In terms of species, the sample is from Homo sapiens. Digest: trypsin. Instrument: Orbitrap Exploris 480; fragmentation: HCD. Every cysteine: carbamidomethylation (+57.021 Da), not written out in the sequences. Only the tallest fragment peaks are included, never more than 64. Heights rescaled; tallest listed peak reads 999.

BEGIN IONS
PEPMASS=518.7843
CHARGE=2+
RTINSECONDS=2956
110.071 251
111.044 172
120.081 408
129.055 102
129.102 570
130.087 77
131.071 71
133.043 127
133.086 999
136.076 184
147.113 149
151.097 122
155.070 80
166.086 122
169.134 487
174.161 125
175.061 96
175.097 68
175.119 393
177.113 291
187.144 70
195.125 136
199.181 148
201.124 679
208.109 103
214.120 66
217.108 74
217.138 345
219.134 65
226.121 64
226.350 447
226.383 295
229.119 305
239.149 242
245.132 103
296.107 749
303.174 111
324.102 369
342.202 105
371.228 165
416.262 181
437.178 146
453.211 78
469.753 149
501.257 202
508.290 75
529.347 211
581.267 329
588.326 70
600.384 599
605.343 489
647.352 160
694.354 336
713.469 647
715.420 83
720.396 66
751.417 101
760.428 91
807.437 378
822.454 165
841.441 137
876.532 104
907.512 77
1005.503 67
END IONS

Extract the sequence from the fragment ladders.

A precursor at m/z 518.7843 with charge 2+ means a neutral mass of 1035.554 Da.

y series, C-terminal end first, starting from the mass of water plus a proton (19.018):
y1 175.119: +156.101 = R
y ion 416.262: +241.143 = a gap (could be L/I + Q, in either order)
y ion 529.347: +113.085 = L/I
y ion 600.384: +71.037 = A
y ion 713.469: +113.085 = L/I
y ion 876.532: +163.063 = Y
Between the last y ion and the whole peptide (MH+): 160.03 = C(+57.02)

What the steps support is CYLAL[gap 241.143]R; they leave the rest open. Mass does not tell L from I, so L stands for either.

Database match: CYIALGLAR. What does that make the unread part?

- GLA: calculated 241.143, observed 241.143
Whole peptide: calculated 1035.554 Da, measured 1035.554.

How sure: 99%
Annotated peaks:
296.107: a2
713.469: y7
600.384: y6
175.119: y1
324.102: b2
529.347: y5
136.076: imm. Y
416.262: y4
133.043: a1
876.532: y8